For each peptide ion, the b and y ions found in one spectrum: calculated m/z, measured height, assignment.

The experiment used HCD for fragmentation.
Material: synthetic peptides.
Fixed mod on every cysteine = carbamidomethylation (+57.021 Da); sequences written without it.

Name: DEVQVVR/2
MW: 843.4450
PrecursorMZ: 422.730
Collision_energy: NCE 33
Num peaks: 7
175.119 36 y1
245.077 78 b2
274.187 28 y2
344.145 6 b3
373.256 58 y3
501.314 100 y4
600.383 96 y5

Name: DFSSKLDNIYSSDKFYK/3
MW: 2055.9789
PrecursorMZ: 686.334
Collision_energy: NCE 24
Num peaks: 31
147.113 23 y1
263.103 27 b2
293.173 6 y4^2+
310.176 7 y2
350.135 7 b3
394.203 4 y6^2+
437.719 21 y7^2+
454.211 19 b8^2+
457.245 7 y3
510.753 18 b9^2+
519.251 51 y8^2+
565.262 7 b5
575.793 7 y9^2+
585.340 13 y4
592.285 10 b10^2+
632.814 11 y10^2+
635.801 5 b11^2+
678.346 12 b6
690.328 7 y11^2+
700.366 9 y5
746.870 18 y12^2+
787.398 21 y6
793.373 10 b7
810.917 12 y13^2+
854.433 22 y14^2+
874.430 100 y7
897.949 69 y15^2+
907.416 63 b8
955.944 13 b16^2+
1020.500 49 b9
1037.494 62 y8

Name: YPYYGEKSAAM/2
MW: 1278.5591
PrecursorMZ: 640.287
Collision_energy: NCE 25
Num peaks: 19
150.058 17 y1
221.095 14 y2
261.123 39 b2
424.187 26 b3
507.260 5 y5
510.229 12 y9^2+
530.243 9 b9^2+
558.755 100 y10^2+
565.761 17 b10^2+
587.250 9 b4
636.302 7 y6
693.324 38 y7
773.314 8 b6
856.387 50 y8
901.409 7 b7
1019.450 48 y9
1059.478 12 b9
1116.503 11 y10
1130.515 14 b10

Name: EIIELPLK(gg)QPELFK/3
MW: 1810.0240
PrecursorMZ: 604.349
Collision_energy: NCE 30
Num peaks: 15
147.113 8 y1
243.134 42 b2
294.181 6 y2
317.184 5 y5^2+
356.218 6 b3
485.261 4 b4
502.282 5 y7^2+
607.351 100 y9^2+
633.361 41 y5
663.893 35 y10^2+
728.414 6 y11^2+
761.419 10 y6
784.956 9 y12^2+
1003.557 8 y7
1213.694 9 y9

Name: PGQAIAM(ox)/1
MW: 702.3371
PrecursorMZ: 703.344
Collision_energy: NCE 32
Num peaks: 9
155.081 2 b2
166.053 7 y1
237.090 12 y2
283.140 51 b3
350.174 4 y3
354.177 100 b4
421.212 3 y4
467.261 32 b5
538.298 17 b6

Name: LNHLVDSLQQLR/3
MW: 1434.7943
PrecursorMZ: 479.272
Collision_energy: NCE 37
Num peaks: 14
175.119 57 y1
228.134 4 b2
288.203 22 y2
346.690 2 b6^2+
365.193 62 b3
416.262 60 y3
478.277 29 b4
544.320 100 y4
577.346 14 b5
657.404 9 y5
692.373 10 b6
744.436 7 y6
779.405 19 b7
859.463 5 y7

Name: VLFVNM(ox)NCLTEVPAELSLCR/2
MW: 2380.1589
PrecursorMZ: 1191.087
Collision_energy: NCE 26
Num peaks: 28
175.119 3 y1
213.160 4 b2
335.150 5 y2
360.228 10 b3
448.234 4 y3
459.297 1 b4
535.266 11 y4
648.350 7 y5
720.375 3 b6
777.392 4 y6
834.418 2 b7
848.429 3 y7
945.482 100 y8
961.942 3 y16^2+
994.448 4 b8
1044.551 16 y9
1085.010 3 y18^2+
1107.533 4 b9
1173.593 13 y10
1208.580 2 b10
1274.641 16 y11
1337.623 4 b11
1387.725 7 y12
1436.691 10 b12
1547.756 5 y13
1661.799 6 y14
1808.834 2 y15
1922.877 4 y16